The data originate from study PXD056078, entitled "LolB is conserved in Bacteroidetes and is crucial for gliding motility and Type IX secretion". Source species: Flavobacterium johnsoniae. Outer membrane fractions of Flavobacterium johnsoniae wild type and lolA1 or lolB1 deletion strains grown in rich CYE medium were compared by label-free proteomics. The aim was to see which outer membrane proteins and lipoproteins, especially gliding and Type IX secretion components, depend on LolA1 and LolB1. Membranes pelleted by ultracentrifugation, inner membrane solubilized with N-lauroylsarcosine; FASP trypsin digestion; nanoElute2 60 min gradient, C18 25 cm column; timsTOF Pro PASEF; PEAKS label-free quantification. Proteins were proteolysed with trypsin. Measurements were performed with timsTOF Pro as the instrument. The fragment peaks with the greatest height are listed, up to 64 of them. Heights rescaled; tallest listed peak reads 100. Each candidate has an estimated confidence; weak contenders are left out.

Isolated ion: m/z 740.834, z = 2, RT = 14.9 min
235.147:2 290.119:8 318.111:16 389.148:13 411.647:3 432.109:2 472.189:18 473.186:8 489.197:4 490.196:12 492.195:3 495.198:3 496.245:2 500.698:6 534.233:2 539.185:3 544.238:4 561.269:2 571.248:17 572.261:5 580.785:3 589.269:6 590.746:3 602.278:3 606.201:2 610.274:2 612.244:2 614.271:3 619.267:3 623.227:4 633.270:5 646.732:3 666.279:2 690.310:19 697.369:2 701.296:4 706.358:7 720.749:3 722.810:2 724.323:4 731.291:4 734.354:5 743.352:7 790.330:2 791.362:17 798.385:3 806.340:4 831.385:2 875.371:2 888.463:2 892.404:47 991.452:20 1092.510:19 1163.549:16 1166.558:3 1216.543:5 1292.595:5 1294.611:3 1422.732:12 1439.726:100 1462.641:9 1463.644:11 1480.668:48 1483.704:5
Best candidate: [Carbamidomethyl]-MEATVTTANNDEK (favoured); alternatively M[Carbamidomethyl]EATVTTANNDEK (outside chance)
Matched peaks (first sequence):
290.119	a2
318.111	b2
389.148	b3
472.189	b4-H2O
490.196	b4
496.245	y9²⁺
561.269	a5
571.248	b5-H2O
589.269	b5
619.267	y5
690.310	b6
791.362	b7
875.371	y8-NH3
892.404	y8
991.452	y9
1092.510	y10
1163.549	y11
1292.595	y12